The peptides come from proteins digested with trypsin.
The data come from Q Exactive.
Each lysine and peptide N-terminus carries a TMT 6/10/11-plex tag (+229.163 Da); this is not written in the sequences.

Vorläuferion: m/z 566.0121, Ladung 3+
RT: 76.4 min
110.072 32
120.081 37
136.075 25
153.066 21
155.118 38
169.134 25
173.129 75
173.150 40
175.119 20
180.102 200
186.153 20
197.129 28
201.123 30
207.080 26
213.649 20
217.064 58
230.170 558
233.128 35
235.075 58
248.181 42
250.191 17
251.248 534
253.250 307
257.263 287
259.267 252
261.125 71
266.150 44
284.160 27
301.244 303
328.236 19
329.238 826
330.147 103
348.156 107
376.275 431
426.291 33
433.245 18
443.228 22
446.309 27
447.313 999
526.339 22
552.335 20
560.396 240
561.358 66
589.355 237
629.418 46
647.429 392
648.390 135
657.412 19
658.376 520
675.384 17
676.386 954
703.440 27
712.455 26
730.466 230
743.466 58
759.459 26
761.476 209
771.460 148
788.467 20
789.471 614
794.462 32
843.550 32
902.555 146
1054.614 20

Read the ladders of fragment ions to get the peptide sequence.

Precursor record: m/z 566.0121 | charge 3+ | neutral mass 1695.014 Da.

y series, C-terminal end first, starting from the mass of water plus a proton (19.018):
y1 376.275: +357.257 = K(+229.16)
y2 447.313: +71.038 = A
y3 560.396: +113.083 = L/I
y4 647.429: +87.033 = S
y5 794.462: +147.033 = M(+15.99)
From the last y ion to the intact peptide (MH+): 901.56 = an unresolved gap

b series, reading in from the N-terminus, initial value a proton (1.007):
b1 329.238: +328.231 = V with the terminal +229.16
b2 426.291: +97.053 = P
b3 589.355: +163.064 = Y
b4 676.386: +87.031 = S
b5 789.471: +113.085 = L/I
b6 902.555: +113.084 = L/I

The peptide in the match is VPYSILM[+15.9949]SLAK, at 1695.005 Da by calculation. The masses do not tell L from I, so that choice is not read from the ladders.

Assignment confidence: confident, 99%
Fragment ions: 136.075: immonium Y, 173.129: internal SI-CO, 201.123: internal SI, 207.080: internal M[+15.9949]S-CO, 217.064: internal M[+15.9949]S-H2O, 230.170: whole tag, 233.128: internal PY-CO, 235.075: internal M[+15.9949]S, 261.125: internal PY, 301.244: a(1)+, 329.238: b(1)+, 330.147: internal PYS-H2O, 348.156: internal PYS, 376.275: y(1)+, 426.291: b(2)+, 447.313: y(2)+, 560.396: y(3)+, 561.358: a(3)+, 589.355: b(3)+, 629.418: y(4)-H2O+, 647.429: y(4)+, 648.390: a(4)+, 658.376: b(4)-H2O+, 675.384: y(10)-H2O++, 676.386: b(4)+, 730.466: y(5)-CH4SO+, 761.476: a(5)+, 771.460: b(5)-H2O+, 789.471: b(5)+, 794.462: y(5)+, 843.550: y(6)-CH4SO+, 902.555: b(6)+